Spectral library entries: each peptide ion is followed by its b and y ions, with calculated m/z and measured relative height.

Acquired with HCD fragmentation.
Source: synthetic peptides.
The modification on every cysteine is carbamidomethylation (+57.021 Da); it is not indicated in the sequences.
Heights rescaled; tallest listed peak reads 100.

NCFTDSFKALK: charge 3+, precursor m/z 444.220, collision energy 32
147.113	40	y1+
230.168	3	y4++
260.197	14	y2+
275.081	22	b2+
303.702	5	y5++
331.234	31	y3+
347.218	34	y6++
404.732	28	y7++
422.149	3	b3+
455.256	100	y8++
459.329	21	y4+
523.197	1	b4+
528.790	19	y9++
606.397	12	y5+
608.805	4	y10++
693.429	33	y6+
808.456	31	y7+
909.504	20	y8+
1056.572	1	y9+

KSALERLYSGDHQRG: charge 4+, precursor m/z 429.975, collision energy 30
216.134	1	b2+
232.140	2	y2+
249.133	22	y4++
287.171	1	b3+
306.646	3	y5++
335.157	3	y6++
344.833	1	y9+++
360.199	15	y3+
378.673	6	y7++
396.867	3	y10+++
399.745	1	b7++
400.255	1	b4+
439.881	2	y11+++
453.233	1	b12+++
460.204	3	y8++
477.576	11	y12+++
481.277	1	b8++
495.920	2	b13+++
497.258	9	y4+
501.255	30	y13+++
516.747	1	y9++
524.793	1	b9++
529.298	1	b5+
530.266	100	y14+++
553.304	1	b10++
594.797	2	y10++
610.817	3	b11++
612.285	1	y5+
659.318	9	y11++
669.306	3	y6+
715.860	19	y12++
743.376	1	b13++
751.379	4	y13++
756.338	5	y7+
919.402	1	y8+

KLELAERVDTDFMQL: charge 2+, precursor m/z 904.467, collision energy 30
132.102	11	y1+
242.186	14	b2+
260.160	39	y2+
371.229	9	b3+
391.201	19	y3+
538.269	9	y4+
635.836	66	b11++
684.393	11	b6+
709.370	77	b12++
774.890	57	b13++
838.919	100	b14++
840.494	95	b7+
939.562	18	b8+
1054.589	28	b9+
1124.541	12	y9+
1270.664	35	b11+
1417.732	14	b12+
1548.773	22	b13+